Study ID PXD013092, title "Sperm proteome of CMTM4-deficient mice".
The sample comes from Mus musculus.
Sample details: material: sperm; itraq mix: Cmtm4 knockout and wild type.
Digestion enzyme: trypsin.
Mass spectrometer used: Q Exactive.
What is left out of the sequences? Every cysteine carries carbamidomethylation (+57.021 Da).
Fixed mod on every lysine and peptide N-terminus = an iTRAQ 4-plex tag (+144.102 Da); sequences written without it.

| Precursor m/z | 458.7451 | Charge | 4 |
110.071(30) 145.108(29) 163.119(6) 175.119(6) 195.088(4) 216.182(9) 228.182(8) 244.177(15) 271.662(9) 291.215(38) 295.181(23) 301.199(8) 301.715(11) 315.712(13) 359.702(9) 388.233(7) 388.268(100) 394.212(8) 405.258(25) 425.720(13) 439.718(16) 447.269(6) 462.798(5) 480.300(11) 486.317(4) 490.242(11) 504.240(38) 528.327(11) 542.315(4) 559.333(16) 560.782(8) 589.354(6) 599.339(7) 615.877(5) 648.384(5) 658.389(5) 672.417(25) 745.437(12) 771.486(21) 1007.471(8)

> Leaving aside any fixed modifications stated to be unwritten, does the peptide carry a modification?
Modifications to report: none.

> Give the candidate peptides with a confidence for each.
{"KGDECELLGHNK": 0.99}

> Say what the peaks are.
291.215 y1, 405.258 y2, 542.315 y3, 271.662 y3^2, 599.339 y4, 589.354 b3, 295.181 b3^2, 359.702 b4^2, 439.718 b5^2, 1007.471 b6, 504.240 b6^2, 560.782 b7^2, 388.233 y2-NH3, 110.071 H immonium, 145.108 cleaved tag

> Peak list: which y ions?
y1, y2, y3 and y4.

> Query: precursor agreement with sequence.
The calculated m/z is 458.7479, so the error is -6.0 ppm.

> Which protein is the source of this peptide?
Elongation factor Tu, mitochondrial (Tufm, Q8BFR5), residues 286 to 297.

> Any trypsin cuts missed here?
missed=1; after K1.